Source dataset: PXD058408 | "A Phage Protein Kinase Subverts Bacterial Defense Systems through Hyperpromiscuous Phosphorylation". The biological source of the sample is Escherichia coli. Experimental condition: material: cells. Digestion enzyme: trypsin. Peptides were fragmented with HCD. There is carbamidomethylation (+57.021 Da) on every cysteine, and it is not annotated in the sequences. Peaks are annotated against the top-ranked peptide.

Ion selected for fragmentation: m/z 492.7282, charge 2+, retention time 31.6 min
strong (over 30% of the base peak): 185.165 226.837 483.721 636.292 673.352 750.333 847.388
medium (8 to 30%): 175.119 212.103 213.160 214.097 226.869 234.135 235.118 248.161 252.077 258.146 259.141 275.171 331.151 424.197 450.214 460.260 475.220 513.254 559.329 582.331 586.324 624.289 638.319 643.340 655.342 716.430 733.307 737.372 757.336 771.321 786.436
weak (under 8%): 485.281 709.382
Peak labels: y_1 at 175.119 | y_4 at 450.214 | y_5 at 636.292 | y_6 at 750.333 | y_7 at 847.388 | y_7^2+ at 424.197 | b_2 at 235.118 | y_6-17 at 733.307 | b_3-18 at 331.151 | precursor-18^2+ at 483.721
Peptide matches: {"HPNWSMGR": "99%"}
Formula: C42H61N15O11S | Theoretical neutral mass: 983.4396 Da | Precursor mass error: +2.3 ppm | Cleavages seen: 5 of 7 | Protein match: 1-deoxy-D-xylulose 5-phosphate reductoisomerase (dxr, Q8X8Y1) | Location: 209-216 | Measured neutral mass: 983.442 Da